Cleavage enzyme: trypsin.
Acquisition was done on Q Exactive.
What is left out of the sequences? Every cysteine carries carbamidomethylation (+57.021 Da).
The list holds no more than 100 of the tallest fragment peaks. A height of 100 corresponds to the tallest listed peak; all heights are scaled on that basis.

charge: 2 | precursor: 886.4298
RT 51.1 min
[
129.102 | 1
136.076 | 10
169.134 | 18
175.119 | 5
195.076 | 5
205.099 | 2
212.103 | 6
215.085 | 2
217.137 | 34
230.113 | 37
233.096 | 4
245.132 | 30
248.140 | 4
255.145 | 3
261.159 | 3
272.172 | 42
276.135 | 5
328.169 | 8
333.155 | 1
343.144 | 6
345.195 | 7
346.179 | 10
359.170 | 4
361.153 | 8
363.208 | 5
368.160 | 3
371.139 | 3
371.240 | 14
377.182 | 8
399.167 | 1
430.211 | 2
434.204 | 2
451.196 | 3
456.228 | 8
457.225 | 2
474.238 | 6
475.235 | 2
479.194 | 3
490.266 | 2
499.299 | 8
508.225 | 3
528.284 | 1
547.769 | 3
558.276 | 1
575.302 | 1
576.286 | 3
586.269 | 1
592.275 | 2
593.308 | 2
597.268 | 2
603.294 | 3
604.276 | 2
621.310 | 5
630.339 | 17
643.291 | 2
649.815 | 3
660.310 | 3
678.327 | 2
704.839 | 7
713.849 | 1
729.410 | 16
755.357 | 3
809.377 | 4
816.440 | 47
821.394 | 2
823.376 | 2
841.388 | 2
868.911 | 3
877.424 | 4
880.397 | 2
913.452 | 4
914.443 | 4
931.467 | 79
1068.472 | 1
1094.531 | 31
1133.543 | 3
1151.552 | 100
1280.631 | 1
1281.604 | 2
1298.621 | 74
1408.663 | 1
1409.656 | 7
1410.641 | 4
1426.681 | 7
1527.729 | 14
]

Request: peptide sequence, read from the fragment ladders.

The precursor is at m/z 886.4298, its charge is 2+, and its neutral mass is 1770.845 Da.

Here is the y series, read from the C-terminus and starting from water plus a proton (19.018):
y1 175.119: +156.101 = R
y2 272.172: +97.053 = P
y3 371.240: +99.068 = V
y4 499.299: +128.059 = Q
y5 630.339: +131.040 = M
y6 729.410: +99.071 = V
y7 816.440: +87.030 = S
y8 931.467: +115.027 = possibly D
y9 1094.531: +163.064 = Y
y10 1151.552: +57.021 = G
y11 1298.621: +147.069 = F
y12 1426.681: +128.060 = Q
y13 1527.729: +101.048 = T
Remaining mass between the last y ion and MH+: 244.12 = a gap, perhaps F + P, or L/I + M

Reading the b ions from the N-terminus, with a proton (1.007) as the start:
b2 245.132: +244.125 = a gap, perhaps F + P, or L/I + M
b3 346.179: +101.047 = T
b4 474.238: +128.059 = Q
b5 621.310: +147.072 = F
b6 678.327: +57.017 = G
b7 841.388: +163.061 = Y

These singly charged ions give only part of the sequence: <244.125>TQFGY<115.027>SVMQVPR.

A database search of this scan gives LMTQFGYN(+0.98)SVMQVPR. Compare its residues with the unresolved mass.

- LM: calculated 244.125, observed 244.125
- N(+0.98): calculated 115.027, observed 115.027
The whole peptide comes to 1770.843 Da, against 1770.845 measured.

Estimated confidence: 0.99
Ion assignments: immonium Y at 136.08, y1 at 175.12, FG internal at 205.10, TQ-H2O internal at 212.10, MT-H2O internal at 215.09, a2 at 217.14, TQ internal at 230.11, MT internal at 233.10, b2 at 245.13, QF-CO internal at 248.14, y2-NH3 at 255.15, y2 at 272.17, QF internal at 276.14, b3-H2O at 328.17, QFG internal at 333.16, MTQ-H2O internal at 343.14, b3 at 346.18, VMQ internal at 359.17, MTQ internal at 361.15, FGY internal at 368.16, y3 at 371.24, TQF internal at 377.18, TQFG internal at 434.20, b4-H2O at 456.23, b4-H2O M+1 at 457.23, b4 at 474.24, b4 M+1 at 475.24, y4 at 499.30, MTQF internal at 508.23, y9^2 at 547.77, a5 at 593.31, b5-H2O at 603.29, b5-NH3 at 604.28, b5 at 621.31, y5 at 630.34, y11^2 at 649.82, b6 at 678.33, y12-H2O^2 at 704.84, y12^2 at 713.85, y6 at 729.41, y13-H2O^2 at 755.36, y7 at 816.44, b7-H2O at 823.38, b7 at 841.39, parent-H2O^2 at 877.42, y8-H2O at 913.45, y8-NH3 at 914.44, y8 at 931.47, y9 at 1094.53, y10-H2O at 1133.54, y10 at 1151.55, y11-NH3 at 1281.60, y11 at 1298.62, y12-H2O at 1408.66, y12-NH3 at 1409.66, y12-NH3 M+1 at 1410.64, y12 at 1426.68, y13 at 1527.73